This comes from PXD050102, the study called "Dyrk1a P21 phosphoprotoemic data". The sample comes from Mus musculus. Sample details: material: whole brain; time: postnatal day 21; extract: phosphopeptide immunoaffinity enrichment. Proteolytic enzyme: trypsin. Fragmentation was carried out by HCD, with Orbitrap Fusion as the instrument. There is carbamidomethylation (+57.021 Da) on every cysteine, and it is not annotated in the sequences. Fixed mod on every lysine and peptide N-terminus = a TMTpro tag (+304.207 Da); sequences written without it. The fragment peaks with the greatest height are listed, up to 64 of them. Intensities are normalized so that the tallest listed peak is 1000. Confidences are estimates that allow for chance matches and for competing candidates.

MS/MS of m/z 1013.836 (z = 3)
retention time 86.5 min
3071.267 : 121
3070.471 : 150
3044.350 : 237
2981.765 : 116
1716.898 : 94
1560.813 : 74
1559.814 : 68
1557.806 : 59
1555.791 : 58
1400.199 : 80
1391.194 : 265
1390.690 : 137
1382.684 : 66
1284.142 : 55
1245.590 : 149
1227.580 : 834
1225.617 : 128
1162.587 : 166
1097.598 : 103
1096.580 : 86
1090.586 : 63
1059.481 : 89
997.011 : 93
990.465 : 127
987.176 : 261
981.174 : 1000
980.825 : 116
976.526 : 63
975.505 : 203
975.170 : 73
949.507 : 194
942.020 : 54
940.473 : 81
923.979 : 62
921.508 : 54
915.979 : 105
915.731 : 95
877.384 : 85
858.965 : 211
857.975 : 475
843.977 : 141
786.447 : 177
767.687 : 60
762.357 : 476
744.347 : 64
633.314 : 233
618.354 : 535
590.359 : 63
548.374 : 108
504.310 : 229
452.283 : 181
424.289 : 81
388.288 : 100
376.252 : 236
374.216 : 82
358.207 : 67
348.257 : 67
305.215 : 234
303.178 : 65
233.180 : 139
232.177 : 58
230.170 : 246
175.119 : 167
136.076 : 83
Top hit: AQNPAYFEGKPAS(+79.97)LDEGAMAGAR [very high]
PTMs: phosphorylation on S13
Share of listed intensity explained: 60%
Backbone bonds with an ion: 16 of 22
Species: Mus musculus
Order not fixed by the main ion series: P4-A5, G9-K10, P11-A12, G17-M19, G21-A22
Interpreted peaks: 175.119 [y1], 303.178 [y3], 374.216 [y4], 633.314 [y7], 762.357 [y8], 877.384 [y9], 990.465 [y10], 376.252 [b1], 504.310 [b2], 618.354 [b3], 786.447 [b5], 949.507 [b6], 1096.580 [b7], 1225.617 [b8], 857.975 [b10^2], 942.020 [b12^2], 744.347 [y8-H2O], 1059.481 [y11-H3PO4], 1227.580 [y13-H3PO4], 1716.898 [y15-H3PO4], 997.011 [y17-H3PO4^2], 1162.587 [y20-H3PO4^2], 976.526 [b13-H3PO4^2], 1090.586 [b15-H3PO4^2], 348.257 [a1], 590.359 [a3], 921.508 [a6], 981.174 [precursor-H3PO4^3], 136.076 [imm Y], 305.215 [whole tag]